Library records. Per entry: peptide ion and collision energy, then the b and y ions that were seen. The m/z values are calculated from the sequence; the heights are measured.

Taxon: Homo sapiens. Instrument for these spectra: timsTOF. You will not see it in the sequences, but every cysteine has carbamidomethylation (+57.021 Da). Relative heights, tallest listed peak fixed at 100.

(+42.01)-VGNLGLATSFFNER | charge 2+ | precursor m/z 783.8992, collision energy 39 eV
• [426.235, 64] (b4)
• [565.273, 100] (y4)
• [667.377, 31] (b7)
• [712.341, 37] (y5)
• [799.373, 7] (y6)
• [900.421, 60] (y7)
• [971.458, 66] (y8)
• [1084.542, 60] (y9)
• [1141.564, 35] (y10)

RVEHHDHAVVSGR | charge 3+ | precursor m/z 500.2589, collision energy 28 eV
• [363.206, 63] (y7++)
• [385.219, 17] (b3)
• [387.686, 60] (b6++)
• [418.241, 40] (y4)
• [456.215, 55] (b7++)
• [489.249, 44] (y9++)
• [491.734, 34] (b8++)
• [517.309, 44] (y5)
• [522.278, 72] (b4)
• [541.268, 36] (b9++)
• [557.779, 50] (y10++)
• [588.346, 55] (y6)
• [590.802, 4] (b10++)
• [659.337, 25] (b5)
• [725.405, 100] (y7)
• [774.364, 29] (b6)
• [840.432, 29] (y8)

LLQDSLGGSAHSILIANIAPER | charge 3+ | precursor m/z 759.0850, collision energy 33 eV
• [355.234, 50] (b3)
• [401.214, 100] (y3)
• [472.251, 62] (y4)
• [540.278, 41] (b11++)
• [557.293, 26] (b5)
• [583.794, 49] (b12++)
• [585.336, 30] (y5)
• [640.336, 62] (b13++)
• [670.377, 32] (b6)
• [696.878, 51] (b14++)
• [699.378, 40] (y6)
• [753.420, 28] (b15++)
• [770.416, 69] (y7)
• [774.928, 64] (y15++)
• [803.439, 56] (y16++)
• [845.960, 26] (b17++)
• [859.981, 53] (y17++)
• [871.452, 23] (b9)
• [883.500, 17] (y8)
• [902.502, 34] (b18++)
• [903.497, 50] (y18++)
• [961.010, 79] (y19++)
• [996.584, 31] (y9)
• [1025.040, 23] (y20++)
• [1081.582, 25] (y21++)
• [1166.580, 13] (b12)

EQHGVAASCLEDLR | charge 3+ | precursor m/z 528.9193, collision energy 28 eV
• [258.108, 30] (b2)
• [288.203, 60] (y2)
• [390.685, 19] (b8++)
• [395.167, 19] (b3)
• [403.197, 34] (y6++)
• [403.230, 34] (y3)
• [446.713, 39] (y7++)
• [452.189, 27] (b4)
• [517.750, 14] (y9++)
• [532.273, 100] (y4)
• [551.257, 23] (b5)
• [622.294, 40] (b6)
• [645.357, 65] (y5)
• [649.278, 7] (b12++)
• [664.325, 4] (y12++)
• [693.331, 32] (b7)
• [780.363, 17] (b8)
• [805.387, 36] (y6)
• [892.419, 40] (y7)
• [940.394, 10] (b9)
• [963.456, 15] (y8)
• [1053.478, 12] (b10)

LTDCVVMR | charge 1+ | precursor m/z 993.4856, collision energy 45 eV
• [490.197, 61] (b4)
• [589.265, 100] (b5)
• [664.327, 37] (y5)
• [688.333, 67] (b6)
• [779.354, 72] (y6)

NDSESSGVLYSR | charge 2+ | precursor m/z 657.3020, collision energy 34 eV
• [230.077, 62] (b2)
• [262.151, 32] (y2)
• [317.109, 58] (b3)
• [425.214, 41] (y3)
• [446.152, 29] (b4)
• [533.184, 32] (b5)
• [538.298, 75] (y4)
• [637.367, 21] (y5)
• [677.237, 31] (b7)
• [694.388, 96] (y6)
• [781.420, 100] (y7)
• [868.452, 77] (y8)
• [997.495, 55] (y9)
• [1084.527, 38] (y10)
• [1199.554, 17] (y11)